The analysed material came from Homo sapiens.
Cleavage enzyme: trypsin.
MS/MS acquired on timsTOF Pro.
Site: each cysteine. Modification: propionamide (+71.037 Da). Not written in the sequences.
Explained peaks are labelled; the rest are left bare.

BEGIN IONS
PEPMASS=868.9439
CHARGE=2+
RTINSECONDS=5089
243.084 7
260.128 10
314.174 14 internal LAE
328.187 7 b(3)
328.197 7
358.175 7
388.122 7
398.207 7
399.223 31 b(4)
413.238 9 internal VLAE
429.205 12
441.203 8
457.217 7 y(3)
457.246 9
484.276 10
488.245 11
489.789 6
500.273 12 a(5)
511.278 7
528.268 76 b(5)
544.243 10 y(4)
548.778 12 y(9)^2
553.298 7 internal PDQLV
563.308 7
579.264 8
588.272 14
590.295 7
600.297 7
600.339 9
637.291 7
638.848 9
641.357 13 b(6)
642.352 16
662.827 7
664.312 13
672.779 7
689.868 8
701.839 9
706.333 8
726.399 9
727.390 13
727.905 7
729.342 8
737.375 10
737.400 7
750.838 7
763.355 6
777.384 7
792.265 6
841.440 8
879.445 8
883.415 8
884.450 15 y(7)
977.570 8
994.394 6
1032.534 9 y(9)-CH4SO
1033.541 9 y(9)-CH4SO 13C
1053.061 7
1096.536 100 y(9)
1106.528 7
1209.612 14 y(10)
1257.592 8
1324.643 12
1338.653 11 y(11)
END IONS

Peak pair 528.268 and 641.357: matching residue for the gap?
A gap of 113.089 fits leucine or isoleucine (L/I), residue mass 113.084.

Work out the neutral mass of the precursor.
(m/z − 1.00728) × 2 = 1735.873 Da.

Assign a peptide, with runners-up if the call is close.
DVLAEIPDQLVSYM[Oxidation]K
Certainty: 99%
Alternatives: -

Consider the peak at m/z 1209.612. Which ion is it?
m/z 1209.612: y(10), the last 10 residues (IPDQLVSYMK), charge 1+.

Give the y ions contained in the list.
y3, y4, y7, y9, y10 and y11.

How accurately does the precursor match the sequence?
theoretical_mz=868.9424; error=+1.7 ppm.

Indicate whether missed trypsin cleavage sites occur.
None were missed.